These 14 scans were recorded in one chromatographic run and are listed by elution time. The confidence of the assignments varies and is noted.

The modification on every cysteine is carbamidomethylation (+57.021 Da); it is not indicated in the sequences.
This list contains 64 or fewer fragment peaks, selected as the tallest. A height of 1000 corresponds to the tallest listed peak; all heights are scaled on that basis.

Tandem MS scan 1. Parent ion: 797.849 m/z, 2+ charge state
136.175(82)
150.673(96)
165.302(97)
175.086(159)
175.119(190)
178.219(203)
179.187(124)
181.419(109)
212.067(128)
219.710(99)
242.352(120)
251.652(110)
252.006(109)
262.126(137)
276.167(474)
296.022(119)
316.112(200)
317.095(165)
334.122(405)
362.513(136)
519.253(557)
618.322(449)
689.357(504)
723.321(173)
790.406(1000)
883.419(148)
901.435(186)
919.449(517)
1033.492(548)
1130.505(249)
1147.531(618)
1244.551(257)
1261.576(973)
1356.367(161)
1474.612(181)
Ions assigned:
175.119 y1 +R
276.167 y2 +T
519.253 y4 +NE
618.322 y5 +V
689.357 y6 +A
790.406 y7 +T
919.449 y8 +E
1033.492 y9 +N
1147.531 y10 +N
1261.576 y11 +N
334.122 b2 +M[Oxidation]W
901.435 y8-H2O
1130.505 y10-NH3
1244.551 y11-NH3
316.112 b2-H2O
Sequence: M[Oxidation]WNNNETAVNETR (confidence 99%)
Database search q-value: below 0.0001
Protein: Uncharacterized protein (Fjoh_2059, A5FI83)
Species: Flavobacterium johnsoniae

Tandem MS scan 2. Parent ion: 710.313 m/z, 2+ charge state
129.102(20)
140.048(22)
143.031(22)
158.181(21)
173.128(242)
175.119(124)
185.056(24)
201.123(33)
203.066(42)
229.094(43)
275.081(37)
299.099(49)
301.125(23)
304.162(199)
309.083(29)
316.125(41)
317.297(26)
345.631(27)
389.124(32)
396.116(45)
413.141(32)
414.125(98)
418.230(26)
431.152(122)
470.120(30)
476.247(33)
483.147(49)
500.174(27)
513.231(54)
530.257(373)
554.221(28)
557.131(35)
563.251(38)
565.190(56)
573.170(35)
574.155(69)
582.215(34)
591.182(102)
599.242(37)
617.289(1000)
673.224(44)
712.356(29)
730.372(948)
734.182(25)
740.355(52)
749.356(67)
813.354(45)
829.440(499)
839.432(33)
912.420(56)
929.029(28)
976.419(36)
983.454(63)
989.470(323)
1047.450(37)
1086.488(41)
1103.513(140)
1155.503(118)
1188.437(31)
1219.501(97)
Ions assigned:
175.119 y1 +R
304.162 y2 +E
530.257 y4 +PE
617.289 y5 +S
730.372 y6 +I
829.440 y7 +V
989.470 y8 +C
1103.513 y9 +N
203.066 b2 +DS
431.152 b4 +NN
591.182 b5 +C
513.231 y4-NH3
712.356 y6-H2O
1086.488 y9-NH3
185.056 b2-H2O
299.099 b3-H2O
413.141 b4-H2O
414.125 b4-NH3
573.170 b5-H2O
574.155 b5-NH3
673.224 b6-NH3
229.094 int. NN
275.081 int. NC
316.125 int. SNN
389.124 int. NNC
Sequence: DSNNCVISPEER (confidence 99%)
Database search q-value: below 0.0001
Protein: PKD domain containing protein (Fjoh_0603, A5FMD3)
Species: Flavobacterium johnsoniae
Further peaks fit a co-eluting peptide: TVGDAYYQEM[Oxidation]AR, 2+, precursor 710.31. Ions: b2 201.123, y6 813.354, y7 976.419, y8 1047.450, y10 1219.501

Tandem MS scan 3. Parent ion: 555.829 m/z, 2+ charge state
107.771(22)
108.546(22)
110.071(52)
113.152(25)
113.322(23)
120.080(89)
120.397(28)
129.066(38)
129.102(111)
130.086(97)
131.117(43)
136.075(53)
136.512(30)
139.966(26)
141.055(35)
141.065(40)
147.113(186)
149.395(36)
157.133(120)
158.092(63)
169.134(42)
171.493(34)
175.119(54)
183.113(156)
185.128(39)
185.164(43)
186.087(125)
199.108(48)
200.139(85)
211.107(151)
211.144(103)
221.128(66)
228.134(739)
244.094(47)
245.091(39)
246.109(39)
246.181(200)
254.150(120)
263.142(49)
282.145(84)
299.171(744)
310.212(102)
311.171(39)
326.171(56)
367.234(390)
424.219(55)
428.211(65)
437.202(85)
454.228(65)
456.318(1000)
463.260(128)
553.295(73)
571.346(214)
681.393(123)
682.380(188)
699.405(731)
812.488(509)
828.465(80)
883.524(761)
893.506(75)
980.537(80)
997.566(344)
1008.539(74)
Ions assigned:
147.113 y1 +K
246.181 y2 +V
456.318 y4 +PI
571.346 y5 +D
699.405 y6 +Q
812.488 y7 +I
883.524 y8 +A
997.566 y9 +N
228.134 b2 +IN
299.171 b3 +A
129.102 y1-H2O
130.086 y1-NH3
681.393 y6-H2O
682.380 y6-NH3
980.537 y9-NH3
211.107 b2-NH3
282.145 b3-NH3
200.139 a2
157.133 int. AI-CO
158.092 int. NA-CO
185.128 int. AI
186.087 int. NA
211.144 int. PI
244.094 int. QD
310.212 int. PIV
326.171 int. DPI
428.211 int. AIQD
454.228 int. IQDP
Sequence: INAIQDPIVK (confidence 99%)
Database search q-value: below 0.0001
Protein: YD repeat protein (Fjoh_0606, A5FMC0)
Species: Flavobacterium johnsoniae

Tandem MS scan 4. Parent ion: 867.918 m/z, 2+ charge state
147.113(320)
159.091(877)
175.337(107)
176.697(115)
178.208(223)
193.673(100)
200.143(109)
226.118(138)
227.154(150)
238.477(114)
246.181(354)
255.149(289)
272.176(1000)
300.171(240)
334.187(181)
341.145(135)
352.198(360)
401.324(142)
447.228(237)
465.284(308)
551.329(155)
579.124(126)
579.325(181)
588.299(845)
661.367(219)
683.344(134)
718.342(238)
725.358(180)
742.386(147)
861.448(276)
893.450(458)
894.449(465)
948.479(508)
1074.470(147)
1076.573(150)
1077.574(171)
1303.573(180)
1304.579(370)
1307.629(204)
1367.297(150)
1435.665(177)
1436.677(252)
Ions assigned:
147.113 y1 +K
246.181 y2 +V
661.367 y6
861.448 y8 +AE
948.479 y9 +S
1076.573 y10 +K
1435.665 y13 +EDD
718.342 y13²⁺
300.171 b2 +WL
1074.470 b9
1303.573 b12 +TGA
272.176 a2
159.091 Imm-W
1077.574 y10 isotope
1436.677 y13 isotope
Sequence: WLEDDKSAETGAWVK (confidence 99%)
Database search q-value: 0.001
Protein: prolyl oligopeptidase (Fjoh_1313, A5FKD2)
Species: Flavobacterium johnsoniae

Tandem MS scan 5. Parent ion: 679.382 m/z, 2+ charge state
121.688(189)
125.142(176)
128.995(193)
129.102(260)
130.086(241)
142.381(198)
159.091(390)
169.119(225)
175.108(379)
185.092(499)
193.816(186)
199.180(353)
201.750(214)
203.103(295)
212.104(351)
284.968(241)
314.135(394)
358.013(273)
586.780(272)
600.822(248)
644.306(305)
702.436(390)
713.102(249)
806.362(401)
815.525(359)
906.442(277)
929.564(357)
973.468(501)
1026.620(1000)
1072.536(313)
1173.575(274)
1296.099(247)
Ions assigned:
702.436 y6
815.525 y7 +L
929.564 y8 +N
1026.620 y9 +P
203.103 b2 +TT
129.102 y1-H2O
130.086 y1-NH3
185.092 b2-H2O
314.135 b3-H2O
175.108 a2
Sequence: TTEPNLTIEIVK (confidence 90%)
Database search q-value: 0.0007
Protein: Cytosol non-specific dipeptidase (Fjoh_2400, A5FH86)
Species: Flavobacterium johnsoniae
Further peaks fit a co-eluting peptide: WTVESLGGGYYK, 2+, precursor 680.33. Ions: y6 644.306, y9 973.468, y10 1072.536, y11 1173.575

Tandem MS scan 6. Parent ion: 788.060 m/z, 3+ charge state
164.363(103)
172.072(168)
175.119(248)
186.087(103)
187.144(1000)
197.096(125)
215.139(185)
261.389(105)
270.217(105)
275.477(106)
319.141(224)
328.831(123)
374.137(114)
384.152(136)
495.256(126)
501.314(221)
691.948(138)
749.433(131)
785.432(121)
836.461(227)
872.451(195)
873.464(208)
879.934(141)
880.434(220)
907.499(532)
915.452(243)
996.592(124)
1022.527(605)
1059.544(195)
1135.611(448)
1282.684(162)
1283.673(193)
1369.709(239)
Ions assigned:
175.119 y1 +R
501.314 y4 +PTK
749.433 y6 +FT
836.461 y7 +S
907.499 y8 +A
1022.527 y9 +D
1135.611 y10 +I
1282.684 y11 +F
1369.709 y12 +S
879.934 y17²⁺
915.452 y18²⁺ +A
215.139 b2 +TI
187.144 a2
172.072 int. NG
319.141 int. NGF
880.434 y17²⁺ isotope
Sequence: TINGFAGSGSTSFIDASFTPTKR (confidence 99%)
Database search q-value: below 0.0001
Protein: Uncharacterized protein (Fjoh_0601, A5FMD1)
Species: Flavobacterium johnsoniae

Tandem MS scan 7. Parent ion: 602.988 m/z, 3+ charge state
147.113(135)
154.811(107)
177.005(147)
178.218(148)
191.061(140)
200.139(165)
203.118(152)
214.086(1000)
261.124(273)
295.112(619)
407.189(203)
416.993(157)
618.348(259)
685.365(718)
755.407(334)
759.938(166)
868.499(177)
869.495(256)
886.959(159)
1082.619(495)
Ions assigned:
147.113 y1 +K
618.348 y6
755.407 y7 +H
868.499 y8 +I
1082.619 y10 +TL
295.112 b2 +FM[Oxidation]
Sequence: FM[Oxidation]APYVTLIHGVDSLK (confidence 90%)
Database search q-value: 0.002
Protein: Pyridoxal phosphate homeostasis protein (Fjoh_3449, A5FEA8)
Species: Flavobacterium johnsoniae

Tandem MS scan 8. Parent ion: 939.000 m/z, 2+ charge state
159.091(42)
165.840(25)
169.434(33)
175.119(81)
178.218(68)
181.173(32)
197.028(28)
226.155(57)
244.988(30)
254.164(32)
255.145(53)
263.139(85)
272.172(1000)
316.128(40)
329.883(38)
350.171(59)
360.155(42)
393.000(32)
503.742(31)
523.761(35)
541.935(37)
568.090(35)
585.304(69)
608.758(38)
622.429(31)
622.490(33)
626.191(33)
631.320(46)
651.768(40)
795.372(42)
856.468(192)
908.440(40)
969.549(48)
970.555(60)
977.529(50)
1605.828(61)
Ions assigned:
175.119 y1 +R
272.172 y2 +P
631.320 y5 +PFD
856.468 y7 +PK
969.549 y8 +I
795.372 b7
908.440 b8 +I
1605.828 b14
255.145 y2-NH3
226.155 int. PK
360.155 int. PFD
585.304 int. PKPFD
Sequence: LGFGQEYIIPKPFDPR (confidence 90%)
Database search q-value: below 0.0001

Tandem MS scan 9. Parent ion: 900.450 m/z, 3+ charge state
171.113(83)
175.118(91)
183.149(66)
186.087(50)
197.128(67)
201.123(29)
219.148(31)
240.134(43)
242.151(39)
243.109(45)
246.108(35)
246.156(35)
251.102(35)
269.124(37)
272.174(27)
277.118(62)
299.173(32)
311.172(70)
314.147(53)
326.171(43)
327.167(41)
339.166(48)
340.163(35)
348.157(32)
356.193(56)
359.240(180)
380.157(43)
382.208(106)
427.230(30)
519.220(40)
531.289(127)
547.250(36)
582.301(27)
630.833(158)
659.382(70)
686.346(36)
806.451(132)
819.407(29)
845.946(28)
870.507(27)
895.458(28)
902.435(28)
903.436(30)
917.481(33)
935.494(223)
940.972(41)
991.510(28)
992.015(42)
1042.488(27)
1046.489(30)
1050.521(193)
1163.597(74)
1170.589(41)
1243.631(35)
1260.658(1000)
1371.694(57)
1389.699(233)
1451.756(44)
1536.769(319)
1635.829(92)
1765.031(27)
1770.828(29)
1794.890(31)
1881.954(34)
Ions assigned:
175.118 y1 +R
246.156 y2 +A
359.240 y3 +I
531.289 y5 +GD
659.382 y6 +K
806.451 y7 +F
935.494 y8 +E
1050.521 y9 +D
1163.597 y10 +I
582.301 y10²⁺
1260.658 y11 +P
630.833 y11²⁺
1389.699 y12 +E
1536.769 y13 +F
1635.829 y14 +V
940.972 y17²⁺ +SGT
171.113 b2 +LG
242.151 b3 +A
356.193 b4 +N
427.230 b5 +A
917.481 y8-H2O
1243.631 y11-NH3
1371.694 y12-H2O
686.346 y12-H2O²⁺
339.166 b4-NH3
1046.489 b12-H2O
186.087 int. AN
201.123 int. TV
243.109 int. GAN
246.108 int. SGT
251.102 int. YS
277.118 int. FE
314.147 int. GANA
326.171 int. PID
Sequence: LGANATAGYSGTVFEPIDEFKGDIAR (confidence 99%)
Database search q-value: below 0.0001
Protein: Endonuclease I (Fjoh_4721, A5FAP8)
Species: Flavobacterium johnsoniae

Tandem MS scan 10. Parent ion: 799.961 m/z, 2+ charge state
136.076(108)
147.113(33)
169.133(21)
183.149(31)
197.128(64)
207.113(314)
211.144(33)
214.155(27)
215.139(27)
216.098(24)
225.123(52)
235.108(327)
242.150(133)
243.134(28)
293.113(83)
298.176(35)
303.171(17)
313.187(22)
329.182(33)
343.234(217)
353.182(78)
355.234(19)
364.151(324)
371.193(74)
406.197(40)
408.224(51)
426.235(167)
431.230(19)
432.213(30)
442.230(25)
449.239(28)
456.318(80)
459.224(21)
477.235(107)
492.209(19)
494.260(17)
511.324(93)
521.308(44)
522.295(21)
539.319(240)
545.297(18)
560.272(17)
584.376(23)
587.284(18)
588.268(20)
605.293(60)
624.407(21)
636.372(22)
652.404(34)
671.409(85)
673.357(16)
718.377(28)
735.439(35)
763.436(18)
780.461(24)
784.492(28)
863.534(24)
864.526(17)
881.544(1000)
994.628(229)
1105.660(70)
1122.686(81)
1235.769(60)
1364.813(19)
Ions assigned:
147.113 y1 +K
343.234 y3 +PV
456.318 y4 +L
584.376 y5 +Q
671.409 y6 +S
784.492 y7 +L
881.544 y8 +P
994.628 y9 +I
1122.686 y10 +Q
1235.769 y11 +L
1364.813 y12 +E
235.108 b2 +AY
364.151 b3 +E
477.235 b4 +L
605.293 b5 +Q
718.377 b6 +I
863.534 y8-H2O
864.526 y8-NH3
1105.660 y10-NH3
459.224 b4-H2O
587.284 b5-H2O
588.268 b5-NH3
207.113 a2
449.239 a4
169.133 int. PV-CO
183.149 int. IP-CO
197.128 int. PV
211.144 int. IP
214.155 int. LQ-CO
215.139 int. EL-CO
216.098 int. SQ
225.123 int. EL-H2O
242.150 int. LQ
243.134 int. EL
293.113 int. YE
298.176 int. PLS
329.182 int. LSQ
353.182 int. ELQ-H2O
355.234 int. LQI
371.193 int. ELQ
406.197 int. YEL
426.235 int. PLSQ
539.319 int. PLSQL
636.372 int. PLSQLP
136.076 Imm-Y
Sequence: AYELQIPLSQLPVK (confidence 99%)
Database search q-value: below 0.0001
Protein: Uncharacterized protein (Fjoh_4281, A5FBY0)
Species: Flavobacterium johnsoniae

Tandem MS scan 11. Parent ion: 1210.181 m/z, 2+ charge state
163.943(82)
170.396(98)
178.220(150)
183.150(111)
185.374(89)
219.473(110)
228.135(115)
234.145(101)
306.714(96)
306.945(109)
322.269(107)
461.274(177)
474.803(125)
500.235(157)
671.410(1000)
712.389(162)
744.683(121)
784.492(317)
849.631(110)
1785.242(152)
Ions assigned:
234.145 y2 +SK
461.274 y4 +NL
671.410 y6 +PI
784.492 y7 +L
500.235 b5
712.389 b7 +IV
228.135 int. NI
Sequence: IAEEGIVLLQNNNNILPINLSK (confidence 90%)
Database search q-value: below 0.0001
Protein: Candidate beta-glycosidase Glycoside hydrolase family 3 (Fjoh_3389, A5FEH0)
Species: Flavobacterium johnsoniae

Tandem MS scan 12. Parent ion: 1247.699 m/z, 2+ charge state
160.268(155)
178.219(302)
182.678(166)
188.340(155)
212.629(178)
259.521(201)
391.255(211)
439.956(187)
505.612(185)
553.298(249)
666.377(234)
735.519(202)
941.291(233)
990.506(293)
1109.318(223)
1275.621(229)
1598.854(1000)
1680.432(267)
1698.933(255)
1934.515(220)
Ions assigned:
990.506 y9
1275.621 y12 +AVD
1598.854 y15 +PII
666.377 b7-H2O
Sequence: LIEGLSAIVPIIAVDGGTYHITNK (confidence 60%)

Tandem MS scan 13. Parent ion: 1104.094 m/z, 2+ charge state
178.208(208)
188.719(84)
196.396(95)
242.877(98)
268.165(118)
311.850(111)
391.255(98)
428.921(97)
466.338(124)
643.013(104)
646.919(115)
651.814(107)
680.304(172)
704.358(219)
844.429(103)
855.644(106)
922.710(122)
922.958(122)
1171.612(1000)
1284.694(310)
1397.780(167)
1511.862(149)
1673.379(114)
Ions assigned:
704.358 y7
1171.612 y11
1284.694 y12 +L
1397.780 y13 +L
680.304 b7-NH3
268.165 int. PGI
Sequence: SNNNPGILLLPAWLGIDNASK (confidence 60%)

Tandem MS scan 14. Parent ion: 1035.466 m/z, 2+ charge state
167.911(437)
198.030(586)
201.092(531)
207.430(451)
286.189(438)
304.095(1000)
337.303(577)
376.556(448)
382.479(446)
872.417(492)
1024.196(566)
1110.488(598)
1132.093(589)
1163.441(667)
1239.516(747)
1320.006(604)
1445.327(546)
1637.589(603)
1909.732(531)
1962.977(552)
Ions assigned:
1110.488 y10
1239.516 y11 +E
304.095 b3 +DGM
Sequence: DGMIPGFIEALDMMTDGEK (confidence 60%)

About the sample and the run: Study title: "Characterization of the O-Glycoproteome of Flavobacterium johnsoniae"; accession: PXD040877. Sampled organism(s): Flavobacterium johnsoniae UW101. The proteins underwent trypsin digestion. Mass spectrometer used: Orbitrap Fusion Lumos.